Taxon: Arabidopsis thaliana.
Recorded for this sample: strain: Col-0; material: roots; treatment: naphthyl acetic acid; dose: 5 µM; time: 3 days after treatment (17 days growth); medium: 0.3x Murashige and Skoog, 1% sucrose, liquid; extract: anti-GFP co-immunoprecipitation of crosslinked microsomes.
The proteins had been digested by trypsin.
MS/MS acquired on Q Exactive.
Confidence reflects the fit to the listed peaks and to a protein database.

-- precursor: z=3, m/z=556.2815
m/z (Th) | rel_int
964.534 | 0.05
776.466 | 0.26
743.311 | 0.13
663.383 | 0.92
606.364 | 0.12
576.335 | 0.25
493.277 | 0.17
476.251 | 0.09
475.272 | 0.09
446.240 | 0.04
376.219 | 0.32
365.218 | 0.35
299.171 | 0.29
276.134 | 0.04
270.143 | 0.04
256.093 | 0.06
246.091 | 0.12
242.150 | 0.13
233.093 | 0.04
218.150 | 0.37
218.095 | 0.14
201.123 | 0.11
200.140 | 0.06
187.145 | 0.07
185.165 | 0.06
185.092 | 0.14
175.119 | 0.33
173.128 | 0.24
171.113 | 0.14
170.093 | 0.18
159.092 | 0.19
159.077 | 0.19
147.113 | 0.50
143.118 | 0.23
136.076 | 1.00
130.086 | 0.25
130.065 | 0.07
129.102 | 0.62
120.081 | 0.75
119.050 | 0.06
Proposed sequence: NMGESALGMIGIQFAK (prob. 99%)
Calculated mass: 1665.8218 Da; Precursor error: +0.5 ppm; Cleavages seen: 9 of 15; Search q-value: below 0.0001; Precursor neutral mass: 1665.823 Da; Residues whose order the peaks leave open: N1-M2, G3-L7, G8-M9
Matched peaks:
ion	m/z
y1	147.113
y2	218.150
y3	365.218
y4	493.277
y5	606.364
y6	663.383
y7	776.466
y9	964.534
b2	246.091
y1-18	129.102
y1-17	130.086
y2-18	200.140
y2-17	201.123
y4-17	476.251
b8-17	743.311
a2	218.095
LG-28 internal	143.118
SA internal	159.077
LG internal	171.113
IQ internal	242.150
QF internal	276.134
GIQ internal	299.171
GIQF internal	446.240
immonium F	120.081